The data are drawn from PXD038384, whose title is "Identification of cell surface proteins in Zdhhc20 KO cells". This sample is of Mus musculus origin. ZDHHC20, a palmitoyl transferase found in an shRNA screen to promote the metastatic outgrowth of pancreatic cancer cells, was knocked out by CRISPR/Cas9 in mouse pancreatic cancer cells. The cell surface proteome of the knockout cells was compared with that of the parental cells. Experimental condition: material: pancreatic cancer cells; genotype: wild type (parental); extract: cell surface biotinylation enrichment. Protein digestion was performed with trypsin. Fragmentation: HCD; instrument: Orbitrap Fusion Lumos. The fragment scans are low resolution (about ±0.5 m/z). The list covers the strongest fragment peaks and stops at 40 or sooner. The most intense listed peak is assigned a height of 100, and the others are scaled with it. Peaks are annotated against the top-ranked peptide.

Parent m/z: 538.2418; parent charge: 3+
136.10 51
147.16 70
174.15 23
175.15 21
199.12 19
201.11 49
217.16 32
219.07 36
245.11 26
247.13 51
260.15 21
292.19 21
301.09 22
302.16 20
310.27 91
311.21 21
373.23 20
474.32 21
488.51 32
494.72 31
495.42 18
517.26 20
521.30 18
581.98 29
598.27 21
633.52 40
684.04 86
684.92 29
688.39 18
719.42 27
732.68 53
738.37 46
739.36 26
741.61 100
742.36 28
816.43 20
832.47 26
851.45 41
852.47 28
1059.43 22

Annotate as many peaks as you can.
y13 2+ 741.61, y2 310.27, y12 2+ 684.04, y1 147.16, imm(Y) 136.10, b2 247.13, y6 738.37, y7 851.45, y11 2+ 633.52, a2 219.07, y8 2+ or y13 3+ 494.72, y10 2+ 581.98, y7 iso1 852.47, y6 iso1 739.36, y2-H2O 292.19, b9 2+ 495.42

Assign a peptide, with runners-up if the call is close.
1. MDTCSSHLNNSIYK (99%)

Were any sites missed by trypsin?
Missed sites: 0.

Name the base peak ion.
The ion observed at m/z 741.61 is y13 2+. It represents the last 13 residues (DTCSSHLNNSIYK), charge 2+.